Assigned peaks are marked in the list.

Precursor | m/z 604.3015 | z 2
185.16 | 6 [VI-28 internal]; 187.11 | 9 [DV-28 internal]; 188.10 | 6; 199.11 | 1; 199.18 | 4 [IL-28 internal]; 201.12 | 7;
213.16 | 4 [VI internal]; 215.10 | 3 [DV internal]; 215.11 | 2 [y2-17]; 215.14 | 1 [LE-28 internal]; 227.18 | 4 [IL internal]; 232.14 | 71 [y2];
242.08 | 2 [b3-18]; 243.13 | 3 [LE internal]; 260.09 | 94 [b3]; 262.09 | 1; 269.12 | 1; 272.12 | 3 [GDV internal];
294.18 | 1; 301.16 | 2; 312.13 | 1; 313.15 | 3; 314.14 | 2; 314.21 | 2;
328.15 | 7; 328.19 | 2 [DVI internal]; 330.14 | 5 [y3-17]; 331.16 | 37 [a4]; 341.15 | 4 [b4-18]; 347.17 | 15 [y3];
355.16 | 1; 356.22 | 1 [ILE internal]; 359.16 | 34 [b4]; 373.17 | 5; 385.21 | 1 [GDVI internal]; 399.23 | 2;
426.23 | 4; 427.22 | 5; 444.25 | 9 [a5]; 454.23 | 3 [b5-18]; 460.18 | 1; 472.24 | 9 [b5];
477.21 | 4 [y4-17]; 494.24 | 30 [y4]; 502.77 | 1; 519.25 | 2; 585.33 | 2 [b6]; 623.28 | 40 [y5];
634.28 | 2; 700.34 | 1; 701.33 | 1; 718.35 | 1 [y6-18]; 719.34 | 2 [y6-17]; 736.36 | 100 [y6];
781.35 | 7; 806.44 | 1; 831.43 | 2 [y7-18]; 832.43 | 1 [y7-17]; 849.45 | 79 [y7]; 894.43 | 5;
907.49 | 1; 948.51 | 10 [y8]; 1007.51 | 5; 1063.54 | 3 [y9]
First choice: SGDVILEFN[Deamidated]GR
Match probability: 99%
Modifications: deamidation on N9; Precursor error: +0.3 ppm; Explained intensity: 88%; Cleavages seen: 8 of 10; From protein: Serine protease (CT1447, Q8KCH4); Protein positions: 346-356; Species: Chlorobaculum tepidum

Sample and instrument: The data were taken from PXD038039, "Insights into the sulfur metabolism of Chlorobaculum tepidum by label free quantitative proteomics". The sample was obtained from Chlorobaculum tepidum TLS. Conditions of this sample: material: extracellular sulfur globules; time: 40 hours post incubation. Enzyme used for proteolysis: trypsin. Acquired with HCD fragmentation.